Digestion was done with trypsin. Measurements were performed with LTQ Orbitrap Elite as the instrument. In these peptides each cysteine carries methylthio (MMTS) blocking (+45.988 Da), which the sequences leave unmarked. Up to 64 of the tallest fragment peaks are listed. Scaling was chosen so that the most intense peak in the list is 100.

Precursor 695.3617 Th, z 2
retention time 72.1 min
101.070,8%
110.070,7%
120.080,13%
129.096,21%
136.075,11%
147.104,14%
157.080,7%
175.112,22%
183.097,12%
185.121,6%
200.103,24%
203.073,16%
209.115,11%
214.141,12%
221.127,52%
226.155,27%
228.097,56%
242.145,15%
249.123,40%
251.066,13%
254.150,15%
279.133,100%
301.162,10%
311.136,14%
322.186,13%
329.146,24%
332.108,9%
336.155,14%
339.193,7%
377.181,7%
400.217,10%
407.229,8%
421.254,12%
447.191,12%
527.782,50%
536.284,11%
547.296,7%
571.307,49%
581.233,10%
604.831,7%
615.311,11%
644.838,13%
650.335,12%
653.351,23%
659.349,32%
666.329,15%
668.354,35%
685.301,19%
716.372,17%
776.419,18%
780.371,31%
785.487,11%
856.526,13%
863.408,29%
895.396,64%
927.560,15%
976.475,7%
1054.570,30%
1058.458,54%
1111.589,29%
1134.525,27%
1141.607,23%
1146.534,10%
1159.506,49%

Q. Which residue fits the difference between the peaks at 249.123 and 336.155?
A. Taking the difference yields 87.032, in agreement with serine (S), residue mass 87.032.

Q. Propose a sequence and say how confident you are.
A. TFSPLQHATKPY
Match probability: 99%

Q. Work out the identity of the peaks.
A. [(101.070, "imm(Q)"), (110.070, "imm(H)"), (120.080, "imm(F)"), (136.075, "imm(Y)"), (221.127, "a2"), (249.123, "b2"), (279.133, "y2"), (336.155, "b3"), (407.229, "y3"), (527.782, "y9++"), (547.296, "b10-H2O++"), (571.307, "y10++"), (644.838, "y11++"), (716.372, "y6"), (1054.570, "y9"), (1111.589, "b10"), (1141.607, "y10")]

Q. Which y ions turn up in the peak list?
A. y2, y3, y6, y9, y10 and y11.

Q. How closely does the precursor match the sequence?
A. m/z calculated: 695.3617. Resulting error: 0.0 ppm.